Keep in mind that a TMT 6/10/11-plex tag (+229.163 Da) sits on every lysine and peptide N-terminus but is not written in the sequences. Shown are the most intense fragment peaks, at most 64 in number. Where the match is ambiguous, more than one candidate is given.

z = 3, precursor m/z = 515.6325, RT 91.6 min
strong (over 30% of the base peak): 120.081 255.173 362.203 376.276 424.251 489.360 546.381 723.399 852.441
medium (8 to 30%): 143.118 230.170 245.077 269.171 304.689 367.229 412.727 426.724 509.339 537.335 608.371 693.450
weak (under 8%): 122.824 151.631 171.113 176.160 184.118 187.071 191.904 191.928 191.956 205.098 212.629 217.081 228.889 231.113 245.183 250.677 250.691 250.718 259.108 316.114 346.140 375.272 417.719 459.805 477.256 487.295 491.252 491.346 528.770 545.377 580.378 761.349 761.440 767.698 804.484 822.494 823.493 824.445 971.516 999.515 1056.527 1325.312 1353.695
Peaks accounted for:
| m/z | ion |
|---|---|
| 546.38 | y3 |
| 376.28 | y1 |
| 120.08 | imm F |
| 362.20 | b5²⁺ |
| 723.40 | b5 |
| 852.44 | b6 |
| 424.25 | b2 |
| 489.36 | y2 |
| 537.34 | b3 |
| 693.45 | y4 |
| 426.72 | b6²⁺ |
| 230.17 | intact tag |
| 304.69 | b4²⁺ |
| 269.17 | b3²⁺ |
| 367.23 | b1 |
| 608.37 | b4 |
| 143.12 | GI-CO internal |
| 245.08 | DE internal |
| 509.34 | a3 |
| 1056.53 | b8 |
| 824.45 | a6 |
| 187.07 | AD internal |
| 205.10 | FG internal |
| 212.63 | b2²⁺ |
| 316.11 | ADE internal |
| 804.48 | y5-H2O |
| 491.25 | b7-H2O²⁺ |
| 217.08 | DE-CO internal |
| 417.72 | b6-H2O²⁺ |
| 171.11 | GI internal |
| 999.52 | b7 |
| 822.49 | y5 |
| 528.77 | b8²⁺ |
| 245.18 | y2²⁺ |
| 184.12 | b1²⁺ |
| 971.52 | a7 |
| 580.38 | a4 |
Proposed peptide: HGIADEFGIK
Reliability: 99%
Competing matches: none in contention
PTMs: only the fixed ones
Calculated monoisotopic mass: 1543.8764 Da
Matched intensity: 86%
Residues whose order the peaks leave open: none

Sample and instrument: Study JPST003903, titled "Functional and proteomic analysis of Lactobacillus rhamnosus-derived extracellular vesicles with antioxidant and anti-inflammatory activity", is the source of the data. Biological source: Lacticaseibacillus rhamnosus. Conditions of this sample: strain: BS-Pro-8 (KCTC 15876BP); material: bacterial vesicles (extracellular vesicles and cell-derived vesicles, pooled); method: TMT 6-plex, nano-LC C18, Orbitrap Exploris 480; tmt channels: extracellular vesicles and cell-derived vesicles. Protein digestion was performed with trypsin. Ions fragmented via HCD.